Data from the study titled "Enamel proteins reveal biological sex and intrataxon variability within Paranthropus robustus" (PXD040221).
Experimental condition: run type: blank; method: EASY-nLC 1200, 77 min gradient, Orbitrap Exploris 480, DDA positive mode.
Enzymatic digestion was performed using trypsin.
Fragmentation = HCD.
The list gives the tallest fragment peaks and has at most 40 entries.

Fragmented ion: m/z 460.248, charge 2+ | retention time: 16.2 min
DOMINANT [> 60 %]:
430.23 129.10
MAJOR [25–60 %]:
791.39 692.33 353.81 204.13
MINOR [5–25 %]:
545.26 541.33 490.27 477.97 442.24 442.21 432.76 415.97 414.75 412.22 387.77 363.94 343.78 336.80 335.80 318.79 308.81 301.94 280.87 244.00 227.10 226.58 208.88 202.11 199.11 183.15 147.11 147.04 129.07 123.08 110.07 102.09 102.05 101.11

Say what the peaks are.
147.11: y1 +K, 204.13: y2 +G, 430.23: y4 +PE, 545.26: y5 +D, 692.33: y6 +F, 791.39: y7 +V, 490.27: b4, 129.10: y1-H2O, 412.22: y4-H2O, 101.11: a1, 102.05: imm. E

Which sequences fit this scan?
KVFDPEGK 0.99

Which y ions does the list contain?
y1, y2, y4, y5, y6 and y7.

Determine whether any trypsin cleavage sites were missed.
1 missed: after K1.

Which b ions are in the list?
b4.

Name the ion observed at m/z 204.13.
The peak at m/z 204.13 is the ion y2, which here means the last 2 residues (GK), charge 1+.